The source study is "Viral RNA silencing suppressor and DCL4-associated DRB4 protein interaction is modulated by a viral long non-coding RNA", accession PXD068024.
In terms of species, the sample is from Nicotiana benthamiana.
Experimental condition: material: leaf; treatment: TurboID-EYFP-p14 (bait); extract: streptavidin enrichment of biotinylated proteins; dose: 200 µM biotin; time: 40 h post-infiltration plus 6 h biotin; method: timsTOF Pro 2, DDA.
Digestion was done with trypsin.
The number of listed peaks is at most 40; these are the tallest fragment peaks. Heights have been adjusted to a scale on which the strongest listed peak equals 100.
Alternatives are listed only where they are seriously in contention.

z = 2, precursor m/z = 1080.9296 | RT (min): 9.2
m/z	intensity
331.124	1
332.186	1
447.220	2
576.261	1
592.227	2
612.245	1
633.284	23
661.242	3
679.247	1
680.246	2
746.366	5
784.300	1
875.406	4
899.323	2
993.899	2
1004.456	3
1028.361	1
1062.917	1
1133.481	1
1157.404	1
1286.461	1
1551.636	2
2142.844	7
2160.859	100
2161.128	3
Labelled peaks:
- b4-H2O, 331.124
- y4, 447.220
- y5, 576.261
- b7-H2O, 592.227
- y6, 633.284
- b8-H2O, 679.247
- y7, 746.366
- b9, 784.300
- y8, 875.406
- b10, 899.323
- y19++, 993.899
- y9, 1004.456
- b11, 1028.361
- y10, 1133.481
- b12, 1157.404
- b13, 1286.461
- y14, 1551.636
- p, 2160.859
Interpretation: SSSSSSSSSDEEEEIGEDGQK - very strong
Theoretical neutral mass: 2159.8462 Da; Explained intensity: 90%; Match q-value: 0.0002; Measured neutral mass: 2159.845 Da; Stretches of unproven order: D18-K21